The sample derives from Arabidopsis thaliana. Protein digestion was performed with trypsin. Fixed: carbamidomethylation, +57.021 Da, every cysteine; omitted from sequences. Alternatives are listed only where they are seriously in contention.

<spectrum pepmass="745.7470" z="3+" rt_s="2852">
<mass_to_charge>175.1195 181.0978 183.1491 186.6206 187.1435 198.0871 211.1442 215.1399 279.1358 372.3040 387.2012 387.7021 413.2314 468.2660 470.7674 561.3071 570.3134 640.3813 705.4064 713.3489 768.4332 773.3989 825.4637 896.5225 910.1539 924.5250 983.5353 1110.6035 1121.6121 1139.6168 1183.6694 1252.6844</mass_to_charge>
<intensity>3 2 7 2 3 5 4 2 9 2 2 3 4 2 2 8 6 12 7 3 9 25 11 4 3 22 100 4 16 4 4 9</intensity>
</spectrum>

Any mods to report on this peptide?
Negative.

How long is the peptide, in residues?
The peptide has 19 residues.

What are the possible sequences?
  REQLLQGVQSLPIPMQIER (confident)

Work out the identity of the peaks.
175.1195 = y1 | 773.3989 = y6 | 387.2012 = y6 2+ | 983.5353 = y8 | 1183.6694 = y10 | 640.3813 = b5 | 768.4332 = b6 | 825.4637 = b7 | 413.2314 = b7 2+ | 924.5250 = b8 | 1139.6168 = b10 | 570.3134 = b10 2+ | 1252.6844 = b11 | 1121.6121 = b10-H2O | 561.3071 = b10-H2O 2+ | 183.1491 = int(LP-CO) | 211.1442 = int(LP)